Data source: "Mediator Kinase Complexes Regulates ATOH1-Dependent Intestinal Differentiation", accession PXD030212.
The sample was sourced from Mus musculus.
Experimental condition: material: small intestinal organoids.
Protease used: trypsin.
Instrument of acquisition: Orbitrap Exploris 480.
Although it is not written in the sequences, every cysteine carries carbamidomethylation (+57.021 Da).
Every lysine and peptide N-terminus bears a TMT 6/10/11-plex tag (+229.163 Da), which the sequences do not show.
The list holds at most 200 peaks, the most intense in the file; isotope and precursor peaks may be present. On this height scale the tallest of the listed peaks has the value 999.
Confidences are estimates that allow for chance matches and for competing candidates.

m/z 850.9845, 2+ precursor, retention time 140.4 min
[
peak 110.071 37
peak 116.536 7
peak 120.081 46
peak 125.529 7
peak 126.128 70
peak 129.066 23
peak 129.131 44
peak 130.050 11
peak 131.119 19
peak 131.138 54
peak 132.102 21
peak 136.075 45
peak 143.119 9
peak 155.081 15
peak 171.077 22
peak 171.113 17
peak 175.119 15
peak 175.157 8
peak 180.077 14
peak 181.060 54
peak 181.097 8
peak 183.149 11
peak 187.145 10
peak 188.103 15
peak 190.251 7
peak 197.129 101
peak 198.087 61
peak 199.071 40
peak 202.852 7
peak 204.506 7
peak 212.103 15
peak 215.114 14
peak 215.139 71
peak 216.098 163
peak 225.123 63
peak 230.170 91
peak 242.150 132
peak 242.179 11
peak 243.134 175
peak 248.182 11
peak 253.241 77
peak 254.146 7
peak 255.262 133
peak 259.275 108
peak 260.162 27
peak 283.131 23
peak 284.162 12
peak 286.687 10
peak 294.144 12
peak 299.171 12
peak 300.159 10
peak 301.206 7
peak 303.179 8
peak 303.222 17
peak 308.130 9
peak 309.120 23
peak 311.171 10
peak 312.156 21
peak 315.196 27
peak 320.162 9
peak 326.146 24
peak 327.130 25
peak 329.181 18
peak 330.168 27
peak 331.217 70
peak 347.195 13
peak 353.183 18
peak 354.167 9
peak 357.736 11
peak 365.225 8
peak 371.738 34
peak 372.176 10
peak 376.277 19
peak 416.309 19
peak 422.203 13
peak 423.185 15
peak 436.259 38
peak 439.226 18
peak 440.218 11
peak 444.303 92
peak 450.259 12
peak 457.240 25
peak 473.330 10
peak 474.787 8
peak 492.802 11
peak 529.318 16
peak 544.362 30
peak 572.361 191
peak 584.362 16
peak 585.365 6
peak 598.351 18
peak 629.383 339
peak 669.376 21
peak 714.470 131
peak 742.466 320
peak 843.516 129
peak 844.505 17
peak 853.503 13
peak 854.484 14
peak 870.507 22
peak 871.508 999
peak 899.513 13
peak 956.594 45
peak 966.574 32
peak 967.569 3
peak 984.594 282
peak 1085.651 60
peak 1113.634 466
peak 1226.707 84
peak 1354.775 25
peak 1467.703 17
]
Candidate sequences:
1) TLQGLEIELQSQL 95%
Modifications: only the fixed ones
Chemical formula: C72[13C]4H130N17[15N]O25
Calculated monoisotopic mass: 1699.9559 Da
Precursor error: -0.9 ppm
Specificity: one end was not made by the enzyme
Residues whose order the peaks leave open: L9-Q10
Peak identities: reporter ion 126.128, reporter ion 129.131, reporter ion 131.138, y1 132.102, internal-GL-CO 143.119, internal-GL 171.113, internal-QS-CO 188.103, internal-QS-H2O 198.087, internal-QS 216.098, intact tag 230.170, y2-H2O 242.150, y2-NH3 243.134, y2 260.162, internal-LQG 299.171, a1 303.222, y3-H2O 329.181, y3-NH3 330.168, b1 331.217, y3 347.195, internal-EIE-H2O 354.167, internal-EIE 372.176, a2 416.309, b2 444.303, y4-H2O 457.240, a3 544.362, b3 572.361, b4 629.383, a5 714.470, b5 742.466, a6 843.516, b6-H2O 853.503, b6-NH3 854.484, b6 871.508, a7 956.594, b7-H2O 966.574, b7-H2O iso1 967.569, b7 984.594, b8 1113.634, b10 1354.775